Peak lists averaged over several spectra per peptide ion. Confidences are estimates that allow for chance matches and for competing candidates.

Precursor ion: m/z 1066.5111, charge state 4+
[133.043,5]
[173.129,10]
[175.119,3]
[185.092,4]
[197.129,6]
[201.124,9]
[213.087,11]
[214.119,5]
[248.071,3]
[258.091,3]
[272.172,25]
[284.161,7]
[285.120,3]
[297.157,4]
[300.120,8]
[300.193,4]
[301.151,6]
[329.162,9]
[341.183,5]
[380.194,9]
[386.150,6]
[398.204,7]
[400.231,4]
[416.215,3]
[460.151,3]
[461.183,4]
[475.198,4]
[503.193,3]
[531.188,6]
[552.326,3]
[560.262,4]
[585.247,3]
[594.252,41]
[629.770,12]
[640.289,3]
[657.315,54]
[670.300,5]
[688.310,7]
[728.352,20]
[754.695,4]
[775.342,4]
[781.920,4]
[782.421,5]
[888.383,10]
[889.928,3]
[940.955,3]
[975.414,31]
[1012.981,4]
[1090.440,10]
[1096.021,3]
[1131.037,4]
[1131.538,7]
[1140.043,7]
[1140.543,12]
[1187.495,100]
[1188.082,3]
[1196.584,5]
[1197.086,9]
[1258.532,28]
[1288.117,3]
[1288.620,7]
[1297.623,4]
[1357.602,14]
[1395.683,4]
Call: GGVSC(cam)GGLSYSTTPGRQITSGPSAIGGSITVVAPDSC(cam)APC(cam)QPR [0.90]
Chemical formula: C176H288N54O63S3 | Calculated mass: 4262.0154 Da | Species: Homo sapiens | Residues whose order the peaks leave open: G1-V3, G6-L8, Y10-I18, T19-A24, G26-V31
Assigned peaks: y10 1187.50, y5 657.32, y10++ 594.25, y8 975.41, y11 1258.53, y2 272.17, y6 728.35, y12 1357.60, y11++ 629.77, y23-NH3++ 1140.54, internal PD 213.09, y9 1090.44, internal LS-CO 173.13, y7 888.38, y5++ 329.16, internal LS 201.12, b25++ isotope 1197.09, internal PDS 300.12, b24-NH3++ 1131.54, b24++ 1140.04, b8 688.31, b28-NH3++ 1288.62, internal PC(cam)Q 386.15, internal PDSC(cam)A 531.19, b4 301.15, b3 214.12, immonium C(cam) 133.04, b25++ 1196.58, b8-H2O 670.30, b30-NH3++ 1395.68, y3 400.23, b24-H2O++ 1131.04, internal PS 185.09, y4 560.26, internal TVV 300.19, b5 461.18, b9 775.34, y1 175.12, y5-NH3 640.29, internal SC(cam) 248.07, b18++ 889.93, b28-H2O++ 1288.12, internal PDSC(cam) 460.15, internal PGRQI 552.33, internal PC(cam) 258.09, b25-NH3++ 1188.08, y10-H2O++ 585.25

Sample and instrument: The specimen is from Homo sapiens. Dissociation method: HCD.